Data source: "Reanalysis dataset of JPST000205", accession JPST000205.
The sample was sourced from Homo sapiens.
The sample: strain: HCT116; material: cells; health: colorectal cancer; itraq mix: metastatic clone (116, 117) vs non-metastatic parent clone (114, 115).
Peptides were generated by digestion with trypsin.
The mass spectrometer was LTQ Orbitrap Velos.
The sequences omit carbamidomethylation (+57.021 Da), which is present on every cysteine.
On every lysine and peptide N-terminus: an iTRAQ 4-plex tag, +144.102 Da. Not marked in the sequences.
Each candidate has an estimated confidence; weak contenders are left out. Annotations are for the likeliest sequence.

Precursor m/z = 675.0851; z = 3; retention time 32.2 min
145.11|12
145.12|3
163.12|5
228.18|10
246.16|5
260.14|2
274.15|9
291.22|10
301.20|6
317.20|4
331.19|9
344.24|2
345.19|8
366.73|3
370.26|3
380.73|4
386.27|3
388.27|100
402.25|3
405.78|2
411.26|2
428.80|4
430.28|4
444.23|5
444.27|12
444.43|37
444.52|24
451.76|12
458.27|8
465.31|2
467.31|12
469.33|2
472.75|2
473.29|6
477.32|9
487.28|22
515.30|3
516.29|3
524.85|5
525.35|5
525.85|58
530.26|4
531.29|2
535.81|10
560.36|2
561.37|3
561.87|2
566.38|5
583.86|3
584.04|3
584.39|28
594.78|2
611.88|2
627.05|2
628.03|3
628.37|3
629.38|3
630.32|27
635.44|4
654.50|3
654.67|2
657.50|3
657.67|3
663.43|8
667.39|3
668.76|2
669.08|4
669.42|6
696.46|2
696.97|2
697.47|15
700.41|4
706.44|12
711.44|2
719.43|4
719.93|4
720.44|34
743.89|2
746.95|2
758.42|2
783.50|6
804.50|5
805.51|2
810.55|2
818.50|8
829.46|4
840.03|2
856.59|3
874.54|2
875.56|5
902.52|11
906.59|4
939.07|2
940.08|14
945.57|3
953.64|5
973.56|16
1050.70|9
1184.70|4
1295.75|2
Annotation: 291.22 (y_1 +K) | 388.27 (y_2 +P) | 584.39 (y_4 +PV) | 856.59 (y_5 +K) | 428.80 (y_5²⁺) | 953.64 (y_6 +P) | 477.32 (y_6²⁺) | 1050.70 (y_7 +P) | 525.85 (y_7²⁺) | 561.37 (y_8²⁺ +A) | 697.47 (y_9²⁺ +K) | 783.50 (y_11²⁺ +GD) | 840.03 (y_12²⁺ +L) | 560.36 (y_12³⁺) | 875.56 (y_13²⁺ +A) | 584.04 (y_13³⁺) | 274.15 (b_1 +E) | 345.19 (b_2 +A) | 458.27 (b_3 +L) | 515.30 (b_4 +G) | 630.32 (b_5 +D) | 902.52 (b_6 +K) | 451.76 (b_6²⁺) | 973.56 (b_7 +A) | 487.28 (b_7²⁺) | 535.81 (b_8²⁺ +P) | 720.44 (b_10²⁺ +PK) | 818.50 (b_12²⁺ +PV) | 370.26 (y_2-H2O) | 469.33 (y_3-H2O) | 566.38 (y_4-H2O) | 246.16 (a_1) | 317.20 (a_2) | 430.28 (a_3) | 945.57 (a_7) | 669.08 (parent-H2O³⁺) | 344.24 (int. KA) | 467.31 (int. PPK) | 516.29 (int. GDKA) | 663.43 (int. PPKPV) | 669.42 (parent-H2O³⁺ 13C)
Call: EALGDKAPPKPVPK - secure, 99%
Modifications: only the fixed ones
Formula: C82[13C]12H159N21[15N]4O23
Calculated mass: 2022.2325 Da
Precursor error: +0.5 ppm
Cleavages seen: 12 of 13
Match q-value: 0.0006
Organism: Homo sapiens
Neutral mass: 2022.233 Da
Stretches of unproven order: P11-V12